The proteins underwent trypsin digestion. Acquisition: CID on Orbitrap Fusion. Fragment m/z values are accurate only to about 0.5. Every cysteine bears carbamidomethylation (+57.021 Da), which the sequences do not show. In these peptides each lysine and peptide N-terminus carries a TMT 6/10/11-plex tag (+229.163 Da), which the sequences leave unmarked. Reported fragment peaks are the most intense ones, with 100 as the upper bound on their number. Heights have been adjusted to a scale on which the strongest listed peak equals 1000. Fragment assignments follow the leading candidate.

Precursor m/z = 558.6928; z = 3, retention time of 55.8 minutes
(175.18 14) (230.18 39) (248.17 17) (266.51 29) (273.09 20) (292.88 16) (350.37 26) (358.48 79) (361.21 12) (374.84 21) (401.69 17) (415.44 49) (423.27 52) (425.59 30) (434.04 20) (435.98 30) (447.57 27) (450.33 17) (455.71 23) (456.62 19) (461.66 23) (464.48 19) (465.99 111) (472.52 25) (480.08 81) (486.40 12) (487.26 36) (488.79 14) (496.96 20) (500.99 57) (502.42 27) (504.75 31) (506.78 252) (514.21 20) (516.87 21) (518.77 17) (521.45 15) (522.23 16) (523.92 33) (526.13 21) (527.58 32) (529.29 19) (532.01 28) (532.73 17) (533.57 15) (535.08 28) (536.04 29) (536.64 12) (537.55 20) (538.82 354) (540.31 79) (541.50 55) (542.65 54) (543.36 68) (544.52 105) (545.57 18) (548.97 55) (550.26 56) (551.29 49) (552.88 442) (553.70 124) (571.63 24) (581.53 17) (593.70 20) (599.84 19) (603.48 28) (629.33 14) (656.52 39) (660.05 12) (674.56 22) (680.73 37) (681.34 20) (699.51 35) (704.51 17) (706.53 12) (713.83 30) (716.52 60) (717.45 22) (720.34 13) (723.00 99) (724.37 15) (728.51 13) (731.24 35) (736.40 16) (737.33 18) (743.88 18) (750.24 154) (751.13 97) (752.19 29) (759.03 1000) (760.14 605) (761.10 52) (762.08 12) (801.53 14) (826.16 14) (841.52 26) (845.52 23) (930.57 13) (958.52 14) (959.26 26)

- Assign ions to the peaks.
  716.52 -> y4, 472.52 -> y6²⁺ +NL, 544.52 -> y8²⁺ +SG, 674.56 -> b2 +KS, 845.52 -> b4 +GN, 423.27 -> b4²⁺, 480.08 -> b5²⁺ +L, 750.24 -> b8²⁺ +PSK, 552.88 -> parent-H2O³⁺, 717.45 -> y4 13C

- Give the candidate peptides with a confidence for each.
  KSGNLPSKR [99%]

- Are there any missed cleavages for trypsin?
  The enzyme failed to cut after K1 and K8, giving a count of 2.

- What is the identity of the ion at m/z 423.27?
  What appears at m/z 423.27 is b4²⁺, namely the first 4 residues (KSGN), charge 2+.

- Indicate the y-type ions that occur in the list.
  y4, y6 and y8.